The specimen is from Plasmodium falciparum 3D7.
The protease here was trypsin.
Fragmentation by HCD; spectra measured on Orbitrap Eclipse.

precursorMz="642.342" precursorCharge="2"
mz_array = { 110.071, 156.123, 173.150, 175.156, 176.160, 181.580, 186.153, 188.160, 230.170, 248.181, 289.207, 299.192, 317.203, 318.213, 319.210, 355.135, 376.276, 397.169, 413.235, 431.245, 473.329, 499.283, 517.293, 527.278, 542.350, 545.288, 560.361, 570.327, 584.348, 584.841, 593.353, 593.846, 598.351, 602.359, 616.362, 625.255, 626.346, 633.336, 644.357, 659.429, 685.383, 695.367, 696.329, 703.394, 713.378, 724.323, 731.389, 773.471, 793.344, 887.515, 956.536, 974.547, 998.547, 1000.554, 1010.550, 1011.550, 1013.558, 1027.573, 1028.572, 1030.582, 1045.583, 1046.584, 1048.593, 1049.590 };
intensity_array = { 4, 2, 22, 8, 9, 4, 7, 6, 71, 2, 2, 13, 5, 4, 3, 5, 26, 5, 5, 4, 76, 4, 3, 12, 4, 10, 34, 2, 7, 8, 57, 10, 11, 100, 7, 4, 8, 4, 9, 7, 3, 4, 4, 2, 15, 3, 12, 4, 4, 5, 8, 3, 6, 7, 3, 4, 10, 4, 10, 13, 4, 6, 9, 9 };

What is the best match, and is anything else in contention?
[+229.1629]-S[+79.9663]NNVSPK[+229.1629]
Reliability: 0.99
Next best: none found

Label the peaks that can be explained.
376.276: y1+ | 473.329: y2+ | 560.361: y3+ | 659.429: y4+ | 773.471: y5+ | 887.515: y6+ | 397.169: b1+ | 625.255: b3+ | 724.323: b4+ | 542.350: y3-H2O+ | 413.235: b2-H3PO4+ | 527.278: b3-H3PO4+ | 626.346: b4-H3PO4+ | 713.378: b5-H3PO4+ | 793.344: b5-H2O+ | 696.329: a4+ | 593.353: precursor-H3PO4++ | 633.336: precursor-H2O++ | 230.170: cleaved tag

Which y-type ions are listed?
y1, y2, y3, y4, y5 and y6.

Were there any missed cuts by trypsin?
No site was missed.